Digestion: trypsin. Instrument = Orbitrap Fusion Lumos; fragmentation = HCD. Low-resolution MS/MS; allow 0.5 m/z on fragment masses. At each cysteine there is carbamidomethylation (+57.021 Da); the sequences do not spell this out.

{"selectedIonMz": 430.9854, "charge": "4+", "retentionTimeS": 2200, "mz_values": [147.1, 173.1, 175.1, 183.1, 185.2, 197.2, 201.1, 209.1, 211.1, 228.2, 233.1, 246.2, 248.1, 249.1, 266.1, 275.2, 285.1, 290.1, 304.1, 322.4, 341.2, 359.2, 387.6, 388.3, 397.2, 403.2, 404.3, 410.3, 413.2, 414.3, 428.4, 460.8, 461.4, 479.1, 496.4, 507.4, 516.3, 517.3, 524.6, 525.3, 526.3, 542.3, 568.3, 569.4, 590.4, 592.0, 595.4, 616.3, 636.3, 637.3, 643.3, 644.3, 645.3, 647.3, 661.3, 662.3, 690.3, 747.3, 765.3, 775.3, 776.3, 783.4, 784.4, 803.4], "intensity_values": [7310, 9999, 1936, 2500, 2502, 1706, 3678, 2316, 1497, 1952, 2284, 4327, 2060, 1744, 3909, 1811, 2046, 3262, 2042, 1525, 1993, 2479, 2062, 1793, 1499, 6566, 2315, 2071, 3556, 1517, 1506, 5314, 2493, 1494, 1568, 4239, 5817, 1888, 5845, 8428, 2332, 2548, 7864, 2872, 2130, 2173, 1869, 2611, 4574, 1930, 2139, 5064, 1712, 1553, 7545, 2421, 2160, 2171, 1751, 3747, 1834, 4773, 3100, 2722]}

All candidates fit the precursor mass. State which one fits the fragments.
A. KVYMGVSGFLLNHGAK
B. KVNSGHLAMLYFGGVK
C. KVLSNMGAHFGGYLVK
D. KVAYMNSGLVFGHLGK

C, namely KVLSNMGAHFGGYLVK.

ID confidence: very high
Peak assignments:
147.1,y(1)
211.1,b(2)-NH3
228.2,b(2)
246.2,y(2)
290.1,y(5)++
341.2,b(3)
359.2,y(3)
410.3,b(4)-H2O
460.8,y(8)++
496.4,y(9)++
524.6,y(10)++
542.3,b(5)
590.4,y(11)++
636.3,y(6)
637.3,y(6) isotope
647.3,y(12)++
747.3,y(14)++
783.4,y(7)
784.4,y(7) isotope